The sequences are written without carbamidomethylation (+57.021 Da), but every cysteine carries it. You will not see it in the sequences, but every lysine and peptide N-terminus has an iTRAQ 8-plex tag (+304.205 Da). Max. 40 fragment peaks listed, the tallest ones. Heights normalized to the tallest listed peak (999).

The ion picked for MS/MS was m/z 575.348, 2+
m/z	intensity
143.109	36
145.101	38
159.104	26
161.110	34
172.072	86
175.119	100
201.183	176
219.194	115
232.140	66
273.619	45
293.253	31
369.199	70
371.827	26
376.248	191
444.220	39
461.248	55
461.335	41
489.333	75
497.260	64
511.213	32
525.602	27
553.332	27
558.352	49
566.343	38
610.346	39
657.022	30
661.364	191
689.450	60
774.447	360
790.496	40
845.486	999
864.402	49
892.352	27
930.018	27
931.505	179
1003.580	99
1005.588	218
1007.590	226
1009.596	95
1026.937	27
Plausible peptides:
#1 ALSITQGR (high)
Theoretical neutral mass: 1148.6820 Da | Bonds covered: 6 of 7 | Residues the ladder does not order: S3-I4
Fragment matches: 175.119 is y1, 232.140 is y2, 376.248 is b1, 444.220 is y4-NH3, 461.248 is y4, 461.335 is a2, 489.333 is b2, 558.352 is b3-H2O, 566.343 is prec-H2O++, 661.364 is y6, 689.450 is b4, 774.447 is y7, 790.496 is b5

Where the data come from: The sample is from Phaeodactylum tricornutum. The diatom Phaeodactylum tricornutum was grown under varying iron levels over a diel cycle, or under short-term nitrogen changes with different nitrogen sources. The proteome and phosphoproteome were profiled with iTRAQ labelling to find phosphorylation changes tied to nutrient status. Sample conditions: material: cells; fraction: fraction 4. Measured on LTQ Orbitrap Velos.